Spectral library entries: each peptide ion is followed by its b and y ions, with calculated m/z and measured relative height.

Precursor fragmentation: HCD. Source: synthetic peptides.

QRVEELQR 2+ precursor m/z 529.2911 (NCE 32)
ion 175.119: 1.000 [y1+]
ion 285.167: 0.235 [b2+]
ion 303.178: 0.157 [y2+]
ion 321.664: 0.034 [b5++]
ion 378.206: 0.087 [b6++]
ion 384.235: 0.068 [b3+]
ion 387.211: 0.018 [y6++]
ion 416.262: 0.692 [y3+]
ion 442.235: 0.062 [b7++]
ion 465.262: 0.133 [y7++]
ion 513.278: 0.366 [b4+]
ion 545.304: 0.568 [y4+]
ion 642.321: 0.786 [b5+]
ion 674.347: 0.436 [y5+]
ion 755.405: 0.551 [b6+]
ion 773.415: 0.796 [y6+]
ion 883.463: 0.620 [b7+]

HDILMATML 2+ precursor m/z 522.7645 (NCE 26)
ion 132.102: 0.905 [y1+]
ion 253.093: 0.109 [b2+]
ion 263.142: 0.431 [y2+]
ion 391.697: 0.198 [b7++]
ion 479.261: 0.298 [b4+]
ion 610.302: 0.378 [b5+]
ion 681.339: 0.571 [b6+]
ion 782.387: 1.000 [b7+]
ion 913.427: 0.188 [b8+]

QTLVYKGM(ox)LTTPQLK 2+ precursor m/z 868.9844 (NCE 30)
ion 147.113: 0.165 [y1+]
ion 230.114: 0.497 [b2+]
ion 260.197: 0.253 [y2+]
ion 343.198: 0.452 [b3+]
ion 388.255: 0.057 [y3+]
ion 442.266: 0.319 [b4+]
ion 485.308: 1.000 [y4+]
ion 566.823: 0.087 [y10++]
ion 586.356: 0.227 [y5+]
ion 605.329: 0.068 [b5+]
ion 648.355: 0.171 [y11++]
ion 687.404: 0.145 [y6+]
ion 697.889: 0.052 [y12++]
ion 733.424: 0.026 [b6+]
ion 739.390: 0.034 [b13++]
ion 754.431: 0.115 [y13++]
ion 790.446: 0.033 [b7+]
ion 800.488: 0.122 [y7+]
ion 804.955: 0.054 [y14++]
ion 947.523: 0.054 [y8+]
ion 1004.544: 0.387 [y9+]
ion 1132.639: 0.223 [y10+]
ion 1252.661: 0.059 [b11+]
ion 1295.703: 0.364 [y11+]
ion 1394.771: 0.076 [y12+]
ion 1507.855: 0.048 [y13+]

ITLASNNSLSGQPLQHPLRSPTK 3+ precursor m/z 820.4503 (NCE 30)
ion 147.113: 0.030 [y1+]
ion 215.139: 0.784 [b2+]
ion 248.160: 0.016 [y2+]
ion 328.223: 0.143 [b3+]
ion 345.213: 0.112 [y3+]
ion 399.260: 0.111 [b4+]
ion 399.745: 0.044 [y7++]
ion 432.245: 0.119 [y4+]
ion 468.275: 0.117 [y8++]
ion 486.292: 0.015 [b5+]
ion 532.304: 0.020 [y9++]
ion 588.346: 0.064 [y5+]
ion 588.846: 0.014 [y10++]
ion 600.335: 0.021 [b6+]
ion 637.372: 0.432 [y11++]
ion 701.430: 0.039 [y6+]
ion 714.378: 0.019 [b7+]
ion 729.912: 0.297 [y13++]
ion 773.428: 0.626 [y14++]
ion 798.483: 0.593 [y7+]
ion 801.410: 0.021 [b8+]
ion 829.970: 0.414 [y15++]
ion 873.487: 0.475 [y16++]
ion 930.508: 0.348 [y17++]
ion 935.542: 0.294 [y8+]
ion 987.529: 0.387 [y18++]
ion 1014.553: 0.032 [b19++]
ion 1031.045: 1.000 [y19++]
ion 1058.069: 0.228 [b20++]
ion 1058.548: 0.179 [b11+]
ion 1063.601: 0.091 [y9+]
ion 1066.564: 0.798 [y20++]
ion 1123.106: 0.417 [y21++]
ion 1173.630: 0.164 [y22++]
ion 1273.738: 0.331 [y11+]
ion 1458.818: 0.070 [y13+]
ion 1545.850: 0.075 [y14+]
ion 1658.934: 0.018 [y15+]

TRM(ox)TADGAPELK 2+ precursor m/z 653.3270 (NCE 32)
ion 147.113: 0.522 [y1+]
ion 258.156: 0.025 [b2+]
ion 260.197: 0.844 [y2+]
ion 375.166: 0.021 [b7++]
ion 410.685: 0.061 [b8++]
ion 459.211: 0.066 [b9++]
ion 486.292: 0.682 [y4+]
ion 523.732: 0.126 [b10++]
ion 557.329: 0.034 [y5+]
ion 614.351: 0.402 [y6+]
ion 692.303: 0.412 [b6+]
ion 729.378: 0.089 [y7+]
ion 749.325: 0.089 [b7+]
ion 800.415: 0.061 [y8+]
ion 820.362: 1.000 [b8+]
ion 901.463: 0.031 [y9+]
ion 917.415: 0.022 [b9+]
ion 1046.457: 0.847 [b10+]
ion 1048.498: 0.033 [y10+]
ion 1159.541: 0.274 [b11+]

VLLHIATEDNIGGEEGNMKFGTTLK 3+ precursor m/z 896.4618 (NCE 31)
ion 147.113: 0.409 [y1+]
ion 213.160: 0.441 [b2+]
ion 260.197: 0.298 [y2+]
ion 326.244: 0.039 [b3+]
ion 361.245: 0.135 [y3+]
ion 462.292: 0.070 [y4+]
ion 463.303: 1.000 [b4+]
ion 496.774: 0.039 [b9++]
ion 519.314: 0.343 [y5+]
ion 548.795: 0.190 [y10++]
ion 553.796: 0.149 [b10++]
ion 576.387: 0.581 [b5+]
ion 610.338: 0.052 [b11++]
ion 613.316: 0.163 [y11++]
ion 647.424: 0.315 [b6+]
ion 666.382: 0.551 [y6+]
ion 677.837: 0.059 [y12++]
ion 706.348: 0.223 [y13++]
ion 734.859: 0.388 [y14++]
ion 748.472: 0.110 [b7+]
ion 794.477: 0.281 [y7+]
ion 848.422: 0.150 [y16++]
ion 877.514: 0.119 [b8+]
ion 905.936: 0.121 [y17++]
ion 925.518: 0.159 [y8+]
ion 947.454: 0.043 [b18++]
ion 970.457: 0.103 [y18++]
ion 992.541: 0.337 [b9+]
ion 1020.981: 0.168 [y19++]
ion 1039.560: 0.120 [y9+]
ion 1056.499: 0.487 [y20++]
ion 1096.582: 0.391 [y10+]
ion 1106.584: 0.776 [b10+]
ion 1113.041: 0.201 [y21++]
ion 1113.547: 0.285 [b21++]
ion 1181.571: 0.182 [y22++]
ion 1219.668: 0.179 [b11+]
ion 1225.625: 0.264 [y11+]
ion 1238.113: 0.063 [y23++]
ion 1333.711: 0.039 [b13+]
ion 1354.667: 0.110 [y12+]
ion 1411.689: 0.225 [y13+]
ion 1462.754: 0.040 [b14+]
ion 1468.710: 0.806 [y14+]
ion 1581.794: 0.104 [y15+]
ion 1591.796: 0.054 [b15+]

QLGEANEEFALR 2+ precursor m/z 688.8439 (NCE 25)
ion 175.119: 0.290 [y1+]
ion 242.150: 0.505 [b2+]
ion 288.203: 0.202 [y2+]
ion 299.171: 0.080 [b3+]
ion 359.240: 0.349 [y3+]
ion 428.214: 0.112 [b4+]
ion 439.722: 0.013 [y7++]
ion 475.241: 0.047 [y8++]
ion 499.251: 0.067 [b5+]
ion 506.309: 0.382 [y4+]
ion 539.762: 0.028 [y9++]
ion 568.273: 0.118 [y10++]
ion 613.294: 0.013 [b6+]
ion 624.815: 0.111 [y11++]
ion 635.351: 0.401 [y5+]
ion 742.337: 0.010 [b7+]
ion 764.394: 0.379 [y6+]
ion 871.379: 0.016 [b8+]
ion 878.437: 0.707 [y7+]
ion 949.474: 0.732 [y8+]
ion 1018.448: 0.004 [b9+]
ion 1078.516: 0.109 [y9+]
ion 1089.485: 0.013 [b10+]
ion 1135.538: 1.000 [y10+]
ion 1202.569: 0.008 [b11+]
ion 1248.622: 0.052 [y11+]

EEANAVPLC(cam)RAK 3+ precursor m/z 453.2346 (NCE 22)
ion 147.113: 0.007 [y1+]
ion 259.092: 0.037 [b2+]
ion 267.644: 0.010 [y4++]
ion 324.187: 0.011 [y5++]
ion 330.130: 0.006 [b3+]
ion 372.713: 1.000 [y6++]
ion 422.247: 0.315 [y7++]
ion 444.173: 0.008 [b4+]
ion 457.766: 0.389 [y8++]
ion 514.787: 0.405 [y9++]
ion 515.210: 0.083 [b5+]
ion 534.282: 0.026 [y4+]
ion 550.306: 0.601 [y10++]
ion 614.278: 0.013 [b6+]
ion 614.827: 0.046 [y11++]
ion 647.366: 0.016 [y5+]
ion 744.419: 0.373 [y6+]
ion 843.487: 0.011 [y7+]

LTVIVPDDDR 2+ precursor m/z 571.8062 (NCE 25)
ion 175.119: 0.022 [y1+]
ion 215.139: 0.152 [b2+]
ion 290.146: 0.055 [y2+]
ion 309.130: 0.024 [y5++]
ion 314.207: 0.180 [b3+]
ion 358.664: 0.042 [y6++]
ion 405.173: 0.027 [y3+]
ion 415.206: 0.005 [y7++]
ion 427.292: 0.192 [b4+]
ion 464.740: 0.049 [y8++]
ion 515.264: 0.011 [y9++]
ion 520.200: 0.013 [y4+]
ion 526.360: 0.085 [b5+]
ion 617.253: 1.000 [y5+]
ion 623.413: 0.002 [b6+]
ion 716.321: 0.484 [y6+]
ion 829.405: 0.406 [y7+]
ion 928.473: 0.214 [y8+]
ion 1029.521: 0.024 [y9+]

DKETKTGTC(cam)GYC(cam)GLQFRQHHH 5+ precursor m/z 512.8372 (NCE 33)
ion 156.077: 1.000 [y1+]
ion 215.601: 0.003 [y3++]
ion 244.129: 0.108 [b2+]
ion 293.136: 0.127 [y2+]
ion 301.661: 0.005 [b5++]
ion 330.499: 0.013 [y7+++]
ion 341.159: 0.012 [b9+++]
ion 352.185: 0.005 [b6++]
ion 357.681: 0.011 [y5++]
ion 360.166: 0.004 [b10+++]
ion 368.193: 0.011 [y8+++]
ion 373.172: 0.094 [b3+]
ion 380.695: 0.012 [b7++]
ion 430.195: 0.032 [y3+]
ion 431.215: 0.121 [y6++]
ion 431.219: 0.121 [b8++]
ion 440.544: 0.070 [y10+++]
ion 474.219: 0.115 [b4+]
ion 494.898: 0.008 [y11+++]
ion 495.244: 0.254 [y7++]
ion 511.235: 0.030 [b9++]
ion 539.745: 0.201 [b10++]
ion 551.786: 0.114 [y8++]
ion 558.253: 0.007 [y4+]
ion 567.249: 0.006 [y13+++]
ion 567.252: 0.006 [b15+++]
ion 580.297: 0.656 [y9++]
ion 621.277: 0.055 [b11++]
ion 660.312: 0.413 [y10++]
ion 703.362: 0.010 [b6+]
ion 714.354: 0.016 [y5+]
ion 729.803: 0.012 [b13++]
ion 741.844: 0.025 [y11++]
ion 760.384: 0.014 [b7+]
ion 770.355: 0.025 [y12++]
ion 861.423: 0.024 [y6+]
ion 861.431: 0.024 [b8+]
ion 989.481: 0.011 [y7+]
ion 1078.483: 0.020 [b10+]

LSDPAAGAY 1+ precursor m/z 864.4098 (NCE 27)
ion 182.081: 0.034 [y1+]
ion 201.123: 0.009 [b2+]
ion 253.118: 0.042 [y2+]
ion 310.140: 0.022 [y3+]
ion 316.150: 0.151 [b3+]
ion 381.177: 0.108 [y4+]
ion 413.203: 0.092 [b4+]
ion 452.214: 0.027 [y5+]
ion 484.240: 0.351 [b5+]
ion 549.267: 1.000 [y6+]
ion 555.277: 0.751 [b6+]
ion 612.299: 0.386 [b7+]
ion 664.294: 0.102 [y7+]
ion 683.336: 0.774 [b8+]
ion 751.326: 0.008 [y8+]

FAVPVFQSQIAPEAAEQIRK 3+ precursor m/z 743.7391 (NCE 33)
ion 147.113: 0.261 [y1+]
ion 219.113: 0.976 [b2+]
ion 303.214: 0.062 [y2+]
ion 318.181: 0.139 [b3+]
ion 521.288: 0.403 [y9++]
ion 544.357: 0.075 [y4+]
ion 556.807: 0.101 [y10++]
ion 673.399: 0.082 [y5+]
ion 720.894: 0.099 [y13++]
ion 784.923: 0.096 [y14++]
ion 815.473: 0.210 [y7+]
ion 858.457: 0.369 [y15++]
ion 907.992: 0.130 [y16++]
ion 944.516: 0.083 [y8+]
ion 956.518: 0.357 [y17++]
ion 1041.569: 1.000 [y9+]
ion 1041.571: 1.000 [y19++]
ion 1112.606: 0.464 [y10+]
ion 1225.690: 0.212 [y11+]
ion 1440.781: 0.064 [y13+]

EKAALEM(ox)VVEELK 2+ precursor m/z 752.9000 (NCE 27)
ion 147.113: 0.224 [y1+]
ion 258.145: 0.242 [b2+]
ion 260.197: 0.374 [y2+]
ion 329.182: 0.462 [b3+]
ion 389.239: 0.150 [y3+]
ion 400.219: 0.208 [b4+]
ion 494.263: 0.019 [b9++]
ion 513.303: 0.165 [b5+]
ion 518.282: 0.332 [y4+]
ion 553.294: 0.020 [y9++]
ion 558.784: 0.015 [b10++]
ion 617.350: 0.211 [y5+]
ion 623.305: 0.057 [b11++]
ion 624.331: 0.132 [y11++]
ion 642.346: 0.077 [b6+]
ion 679.847: 0.015 [b12++]
ion 688.379: 0.312 [y12++]
ion 716.419: 0.161 [y6+]
ion 789.381: 0.019 [b7+]
ion 863.454: 0.330 [y7+]
ion 888.450: 0.076 [b8+]
ion 987.518: 0.095 [b9+]
ion 992.497: 0.643 [y8+]
ion 1105.581: 0.565 [y9+]
ion 1116.561: 0.112 [b10+]
ion 1176.618: 0.662 [y10+]
ion 1245.603: 0.224 [b11+]
ion 1247.655: 1.000 [y11+]
ion 1358.687: 0.125 [b12+]

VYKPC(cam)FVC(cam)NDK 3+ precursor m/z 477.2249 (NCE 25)
ion 147.113: 0.024 [y1+]
ion 262.140: 0.013 [y2+]
ion 263.139: 0.045 [b2+]
ion 268.610: 0.009 [y4++]
ion 318.145: 0.015 [y5++]
ion 324.662: 0.010 [b5++]
ion 376.183: 0.022 [y3+]
ion 391.234: 0.002 [b3+]
ion 391.679: 0.005 [y6++]
ion 398.197: 0.028 [b6++]
ion 447.731: 0.006 [b7++]
ion 471.694: 0.004 [y7++]
ion 520.220: 0.377 [y8++]
ion 527.746: 0.002 [b8++]
ion 536.213: 0.174 [y4+]
ion 584.268: 0.677 [y9++]
ion 584.768: 0.361 [b9++]
ion 635.282: 0.084 [y5+]
ion 642.281: 0.001 [b10++]
ion 648.317: 0.017 [b5+]
ion 665.800: 1.000 [y10++]
ion 782.350: 0.037 [y6+]
ion 795.386: 0.045 [b6+]
ion 894.454: 0.005 [b7+]
ion 942.381: 0.018 [y7+]
ion 1039.434: 0.388 [y8+]
ion 1054.485: 0.001 [b8+]